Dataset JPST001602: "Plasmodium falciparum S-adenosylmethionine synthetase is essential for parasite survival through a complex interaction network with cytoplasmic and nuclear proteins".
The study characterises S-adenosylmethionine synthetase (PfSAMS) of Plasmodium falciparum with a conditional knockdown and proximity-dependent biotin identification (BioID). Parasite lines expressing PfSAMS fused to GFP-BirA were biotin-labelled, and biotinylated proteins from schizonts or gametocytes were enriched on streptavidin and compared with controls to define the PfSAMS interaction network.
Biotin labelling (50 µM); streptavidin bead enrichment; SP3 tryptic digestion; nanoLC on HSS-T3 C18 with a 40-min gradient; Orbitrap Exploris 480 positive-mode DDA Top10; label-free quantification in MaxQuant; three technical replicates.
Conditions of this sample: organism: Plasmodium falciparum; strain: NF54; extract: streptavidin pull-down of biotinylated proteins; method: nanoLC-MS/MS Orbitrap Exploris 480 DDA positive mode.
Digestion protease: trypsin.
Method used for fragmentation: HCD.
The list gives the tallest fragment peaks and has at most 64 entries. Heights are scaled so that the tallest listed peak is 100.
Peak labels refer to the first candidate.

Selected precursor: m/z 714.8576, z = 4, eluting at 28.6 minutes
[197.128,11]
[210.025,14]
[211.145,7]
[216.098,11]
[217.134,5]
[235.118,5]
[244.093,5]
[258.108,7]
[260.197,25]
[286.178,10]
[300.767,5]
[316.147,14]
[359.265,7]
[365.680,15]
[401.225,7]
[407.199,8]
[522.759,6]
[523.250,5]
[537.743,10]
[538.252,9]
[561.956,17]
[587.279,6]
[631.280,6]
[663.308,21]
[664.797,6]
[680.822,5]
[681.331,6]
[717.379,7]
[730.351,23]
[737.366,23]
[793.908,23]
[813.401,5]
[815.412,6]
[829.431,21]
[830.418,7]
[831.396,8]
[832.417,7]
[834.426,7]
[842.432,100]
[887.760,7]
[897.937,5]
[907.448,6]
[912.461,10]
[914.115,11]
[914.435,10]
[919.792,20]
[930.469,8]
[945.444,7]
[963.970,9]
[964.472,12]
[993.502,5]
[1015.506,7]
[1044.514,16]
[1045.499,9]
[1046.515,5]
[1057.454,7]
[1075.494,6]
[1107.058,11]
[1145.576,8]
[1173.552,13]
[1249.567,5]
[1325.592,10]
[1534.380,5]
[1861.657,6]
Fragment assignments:
y14²⁺	842.43
y2	260.20
b6	730.35
y12²⁺	737.37
y13²⁺	793.91
b7	829.43
y23³⁺	919.79
y14³⁺	561.96
b9	1044.51
b6²⁺	365.68
b10	1173.55
y16²⁺ iso1	964.47
internal TN	216.10
b2	197.13
b8-H2O	912.46
y16²⁺	963.97
b8	930.47
y3	359.27
y6	717.38
internal PL	211.15
y7	832.42
internal PFRDD	631.28
b9²⁺	522.76
b10²⁺	587.28
internal NE	244.09
b21²⁺	1249.57
y11²⁺	680.82
y15-H2O²⁺	897.94
Proposed sequence: VPFRDDVTNEPLIQREDDNEDVLK
Confidence in the match: secure
Mods: none; Theoretical neutral mass: 2855.3937 Da; Mass error: +2.6 ppm; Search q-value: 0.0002; Observed mass: 2855.401 Da; Stretches of unproven order: F3-D6, Q14-D17, N19-D21, L23-K24